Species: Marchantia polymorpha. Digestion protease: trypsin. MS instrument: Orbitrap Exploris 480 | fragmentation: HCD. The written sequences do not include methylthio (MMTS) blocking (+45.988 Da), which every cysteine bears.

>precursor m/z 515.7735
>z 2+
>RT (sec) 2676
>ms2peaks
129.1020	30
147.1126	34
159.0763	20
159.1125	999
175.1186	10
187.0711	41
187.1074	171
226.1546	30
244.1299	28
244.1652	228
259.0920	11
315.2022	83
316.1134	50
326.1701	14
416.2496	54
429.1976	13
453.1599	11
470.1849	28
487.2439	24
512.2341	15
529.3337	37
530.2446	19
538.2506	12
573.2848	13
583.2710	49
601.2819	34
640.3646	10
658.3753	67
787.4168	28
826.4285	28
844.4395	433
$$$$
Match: SVGEELTAPK 99%
Molecular formula: C44H75N11O17
Calculated monoisotopic mass: 1029.5342 Da
Share of listed intensity explained: 91%
Backbone bonds with an ion: 8 of 9
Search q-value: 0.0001
Protein's organism: Marchantia polymorpha
Neutral mass: 1029.532 Da
Marked peaks: 147.1126 [y1 +K]; 244.1652 [y2 +P]; 315.2022 [y3 +A]; 416.2496 [y4 +T]; 529.3337 [y5 +L]; 658.3753 [y6 +E]; 787.4168 [y7 +E]; 844.4395 [y8 +G]; 187.1074 [b2 +SV]; 244.1299 [b3 +G]; 129.1020 [y1-18]; 226.1546 [y2-18]; 640.3646 [y6-18]; 826.4285 [y8-18]; 159.1125 [a2]; 159.0763 [int. GE-28]; 187.0711 [int. GE]; 259.0920 [int. EE]; 316.1134 [int. GEE]; 429.1976 [int. GEEL]